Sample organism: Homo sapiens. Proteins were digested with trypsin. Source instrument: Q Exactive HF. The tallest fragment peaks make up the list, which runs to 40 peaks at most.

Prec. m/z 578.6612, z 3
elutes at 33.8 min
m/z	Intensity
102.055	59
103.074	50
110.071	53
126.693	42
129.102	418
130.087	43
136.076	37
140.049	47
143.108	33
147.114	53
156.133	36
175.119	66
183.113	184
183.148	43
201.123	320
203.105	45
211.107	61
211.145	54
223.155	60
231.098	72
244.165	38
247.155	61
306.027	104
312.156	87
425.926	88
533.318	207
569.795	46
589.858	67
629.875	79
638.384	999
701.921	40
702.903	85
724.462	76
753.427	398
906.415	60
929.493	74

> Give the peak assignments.
y1	175.119
y6	724.462
y9++	533.318
y10++	589.858
y11++	638.384
y12++	702.903
y13++	753.427
y11-NH3++	629.875
b2-H2O	211.107
b3-H2O	312.156
a1	102.055
a2	201.123
internal PL-CO	183.148
internal PL	211.145
internal TE	231.098

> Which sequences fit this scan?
{"EVTEPLNLNPAKRPR": "99%"}

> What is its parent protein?
N-acylneuraminate cytidylyltransferase (CMAS, Q8NFW8), residues 189 to 203.

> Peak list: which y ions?
y1, y6, y9, y10, y11, y12 and y13.

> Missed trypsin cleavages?
The missed-cleavage count is 1, with no cut after K12.